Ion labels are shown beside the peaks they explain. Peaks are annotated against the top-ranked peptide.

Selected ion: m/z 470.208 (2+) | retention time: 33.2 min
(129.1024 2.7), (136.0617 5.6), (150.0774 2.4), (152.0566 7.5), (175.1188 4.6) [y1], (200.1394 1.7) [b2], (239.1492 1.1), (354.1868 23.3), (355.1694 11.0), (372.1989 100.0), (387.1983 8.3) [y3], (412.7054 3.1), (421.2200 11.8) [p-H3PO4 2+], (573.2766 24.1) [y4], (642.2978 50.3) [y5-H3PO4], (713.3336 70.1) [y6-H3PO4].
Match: KAS[+79.9663]WPDR - 99%
Calculated mass: 938.4011 Da
Matched intensity: 52%
Bonds covered: 4 of 6
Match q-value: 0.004
Source protein: HAUS augmin-like complex subunit 8 (Haus8, Q99L00)
Taxon: Mus musculus
Neutral mass: 938.401 Da

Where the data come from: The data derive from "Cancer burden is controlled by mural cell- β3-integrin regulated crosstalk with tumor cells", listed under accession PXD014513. Taxon: Mus musculus. Lysis in 8 M urea, dilution to 2 M with HEPES, trypsin digestion, Oasis-HLB desalting, TiO2 phosphopeptide enrichment; LC-MS/MS on Q Exactive Plus. Experimental condition: extract: TiO2 phosphopeptide enrichment. Peptides were produced with trypsin as the protease. MS instrument: Q Exactive Plus.